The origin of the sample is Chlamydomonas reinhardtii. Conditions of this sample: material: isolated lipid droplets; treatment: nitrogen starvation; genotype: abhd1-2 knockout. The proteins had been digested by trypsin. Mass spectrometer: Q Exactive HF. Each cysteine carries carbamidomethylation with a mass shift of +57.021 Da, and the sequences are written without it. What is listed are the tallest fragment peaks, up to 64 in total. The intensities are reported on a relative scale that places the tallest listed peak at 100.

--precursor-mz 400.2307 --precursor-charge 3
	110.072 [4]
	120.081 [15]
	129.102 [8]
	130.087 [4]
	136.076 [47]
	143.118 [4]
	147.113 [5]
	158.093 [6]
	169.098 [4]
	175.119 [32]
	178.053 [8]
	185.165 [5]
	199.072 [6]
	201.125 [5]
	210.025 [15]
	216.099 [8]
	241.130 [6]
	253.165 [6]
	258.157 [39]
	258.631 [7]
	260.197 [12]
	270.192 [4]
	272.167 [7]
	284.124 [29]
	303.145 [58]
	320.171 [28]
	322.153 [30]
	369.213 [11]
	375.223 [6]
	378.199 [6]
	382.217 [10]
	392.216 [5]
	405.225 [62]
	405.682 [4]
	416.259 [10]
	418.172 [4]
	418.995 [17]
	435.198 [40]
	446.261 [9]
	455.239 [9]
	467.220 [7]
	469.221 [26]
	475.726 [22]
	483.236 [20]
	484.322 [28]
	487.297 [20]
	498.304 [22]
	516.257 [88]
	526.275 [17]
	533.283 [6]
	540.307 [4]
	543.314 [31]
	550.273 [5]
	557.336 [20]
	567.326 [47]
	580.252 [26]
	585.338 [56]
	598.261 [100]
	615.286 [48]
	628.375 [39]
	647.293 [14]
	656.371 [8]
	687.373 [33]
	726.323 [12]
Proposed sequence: LRVESAPADLK, probability 0.99
Precursor error: -1.2 ppm | Bond coverage: 8 of 10 | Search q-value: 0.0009 | Precursor neutral mass: 1197.670 Da | Residues the ladder does not order: L1-R2, V3-E4
Assignments: 129.102 = y1-H2O, 130.087 = y1-NH3, 147.113 = y1, 253.165 = b2-NH3, 260.197 = y2, 270.192 = b2, 375.223 = y3, 446.261 = y4, 498.304 = b4, 543.314 = y5, 557.336 = a5, 567.326 = b5-H2O, 585.338 = b5, 628.375 = a6, 656.371 = b6